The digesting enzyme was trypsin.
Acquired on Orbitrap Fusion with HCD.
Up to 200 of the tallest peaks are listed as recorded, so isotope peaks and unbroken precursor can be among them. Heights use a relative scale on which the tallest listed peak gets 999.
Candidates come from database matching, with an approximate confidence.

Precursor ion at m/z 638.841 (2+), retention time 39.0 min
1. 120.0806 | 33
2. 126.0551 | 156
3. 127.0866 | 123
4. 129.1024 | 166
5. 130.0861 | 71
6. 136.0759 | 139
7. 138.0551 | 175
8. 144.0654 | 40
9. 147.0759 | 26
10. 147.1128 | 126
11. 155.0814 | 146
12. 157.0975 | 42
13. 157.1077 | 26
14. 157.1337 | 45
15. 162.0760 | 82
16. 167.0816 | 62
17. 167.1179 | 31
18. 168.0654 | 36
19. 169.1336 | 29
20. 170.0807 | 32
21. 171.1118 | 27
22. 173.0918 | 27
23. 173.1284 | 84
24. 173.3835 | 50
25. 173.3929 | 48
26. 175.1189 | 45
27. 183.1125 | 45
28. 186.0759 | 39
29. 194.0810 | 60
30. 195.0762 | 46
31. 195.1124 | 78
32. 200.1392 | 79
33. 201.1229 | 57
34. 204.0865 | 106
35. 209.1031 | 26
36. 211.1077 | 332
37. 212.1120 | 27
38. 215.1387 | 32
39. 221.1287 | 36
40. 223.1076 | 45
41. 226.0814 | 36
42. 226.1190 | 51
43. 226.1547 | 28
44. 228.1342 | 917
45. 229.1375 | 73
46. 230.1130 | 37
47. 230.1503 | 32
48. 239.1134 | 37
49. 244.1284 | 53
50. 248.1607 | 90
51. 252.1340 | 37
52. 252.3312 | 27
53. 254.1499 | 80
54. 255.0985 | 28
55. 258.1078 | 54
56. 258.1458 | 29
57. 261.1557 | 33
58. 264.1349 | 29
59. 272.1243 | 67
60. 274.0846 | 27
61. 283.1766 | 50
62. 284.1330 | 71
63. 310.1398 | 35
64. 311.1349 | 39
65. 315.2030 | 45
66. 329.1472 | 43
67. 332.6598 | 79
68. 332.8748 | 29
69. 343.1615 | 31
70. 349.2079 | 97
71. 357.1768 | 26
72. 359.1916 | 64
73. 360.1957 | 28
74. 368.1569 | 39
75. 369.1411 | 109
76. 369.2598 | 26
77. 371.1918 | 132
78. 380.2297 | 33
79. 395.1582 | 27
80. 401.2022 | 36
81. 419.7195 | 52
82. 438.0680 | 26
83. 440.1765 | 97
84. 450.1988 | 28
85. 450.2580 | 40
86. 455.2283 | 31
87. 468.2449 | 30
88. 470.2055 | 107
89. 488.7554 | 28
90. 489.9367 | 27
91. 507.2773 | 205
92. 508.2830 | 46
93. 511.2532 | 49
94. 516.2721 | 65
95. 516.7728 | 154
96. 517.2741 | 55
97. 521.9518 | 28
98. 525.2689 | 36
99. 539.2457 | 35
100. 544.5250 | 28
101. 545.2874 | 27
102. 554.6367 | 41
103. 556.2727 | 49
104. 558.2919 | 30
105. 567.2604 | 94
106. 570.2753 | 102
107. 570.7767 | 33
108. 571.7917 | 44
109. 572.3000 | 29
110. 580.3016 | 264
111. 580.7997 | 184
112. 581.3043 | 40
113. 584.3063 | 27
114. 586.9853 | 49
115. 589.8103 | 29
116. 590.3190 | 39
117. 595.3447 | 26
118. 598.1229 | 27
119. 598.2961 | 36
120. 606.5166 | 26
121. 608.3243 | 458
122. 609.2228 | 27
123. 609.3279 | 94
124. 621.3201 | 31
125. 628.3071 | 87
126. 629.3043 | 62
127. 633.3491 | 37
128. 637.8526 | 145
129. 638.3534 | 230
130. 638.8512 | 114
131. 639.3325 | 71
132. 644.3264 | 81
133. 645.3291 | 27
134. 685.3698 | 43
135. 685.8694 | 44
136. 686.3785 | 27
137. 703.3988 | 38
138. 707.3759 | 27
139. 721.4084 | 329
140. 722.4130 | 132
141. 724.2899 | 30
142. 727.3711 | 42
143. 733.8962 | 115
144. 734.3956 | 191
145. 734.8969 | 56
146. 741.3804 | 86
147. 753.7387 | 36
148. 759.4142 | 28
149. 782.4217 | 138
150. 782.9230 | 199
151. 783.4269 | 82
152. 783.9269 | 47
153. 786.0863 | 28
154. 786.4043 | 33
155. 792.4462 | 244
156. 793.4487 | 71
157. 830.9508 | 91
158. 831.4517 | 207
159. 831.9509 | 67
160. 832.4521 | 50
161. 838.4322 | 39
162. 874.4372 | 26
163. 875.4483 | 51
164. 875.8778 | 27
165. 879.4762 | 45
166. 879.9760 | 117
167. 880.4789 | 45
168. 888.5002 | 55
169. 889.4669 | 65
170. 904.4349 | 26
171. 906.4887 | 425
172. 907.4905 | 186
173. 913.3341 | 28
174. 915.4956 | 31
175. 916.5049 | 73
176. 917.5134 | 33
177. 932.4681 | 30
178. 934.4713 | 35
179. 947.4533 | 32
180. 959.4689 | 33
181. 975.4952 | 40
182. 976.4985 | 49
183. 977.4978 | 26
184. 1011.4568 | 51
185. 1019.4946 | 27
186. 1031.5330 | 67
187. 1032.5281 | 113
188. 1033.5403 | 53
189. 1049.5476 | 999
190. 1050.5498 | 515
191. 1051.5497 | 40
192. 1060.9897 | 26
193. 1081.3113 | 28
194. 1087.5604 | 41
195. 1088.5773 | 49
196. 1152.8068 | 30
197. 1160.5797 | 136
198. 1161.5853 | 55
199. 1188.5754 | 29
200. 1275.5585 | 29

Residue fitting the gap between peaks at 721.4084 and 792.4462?
Difference 71.0378, in line with alanine (A) (residue mass 71.0371).

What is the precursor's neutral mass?
The calculation (m/z − 1.00728) × 2 returns 1275.667 Da.

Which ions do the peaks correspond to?
147.1128 [y1 +K], 248.1607 [y2 +T], 349.2079 [y3 +T], 450.2580 [y4 +T], 507.2773 [y5 +G], 608.3243 [y6 +T], 721.4084 [y7 +L], 792.4462 [y8 +A], 906.4887 [y9 +N], 1049.5476 [y10 +E[Methyl]], 228.1342 [b2 +VQ], 371.1918 [b3 +E[Methyl]], 556.2727 [b5 +NA], 129.1024 [y1-H2O], 130.0861 [y1-NH3], 230.1503 [y2-H2O], 590.3190 [y6-H2O], 703.3988 [y7-H2O], 889.4669 [y9-NH3], 1031.5330 [y10-H2O], 1032.5281 [y10-NH3], 516.2721 [y10-H2O++], 1160.5797 [y11-NH3], 580.3016 [y11-H2O++], 211.1077 [b2-NH3], 539.2457 [b5-NH3], 200.1392 [a2], 215.1387 [internal LT], 230.1130 [internal E[Methyl]N-CO], 244.1284 [internal QE[Methyl]-CO], 258.1078 [internal E[Methyl]N], 272.1243 [internal QE[Methyl]], 311.1349 [internal E[Methyl]NA-H2O], 329.1472 [internal E[Methyl]NA], 212.1120 [b2-NH3 isotope], 229.1375 [b2 isotope], 508.2830 [y5 isotope], 580.7997 [y11-H2O++ isotope], 581.3043 [y11-H2O++ 2nd isotope], 609.3279 [y6 isotope], 722.4130 [y7 isotope], 793.4487 [y8 isotope], 907.4905 [y9 isotope], 1033.5403 [y10-NH3 isotope], 1050.5498 [y10 isotope], 1051.5497 [y10 2nd isotope], 1161.5853 [y11-NH3 isotope]

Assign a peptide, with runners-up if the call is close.
VQE[Methyl]NALTGTTTK, probability 90%

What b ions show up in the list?
b2, b3 and b5.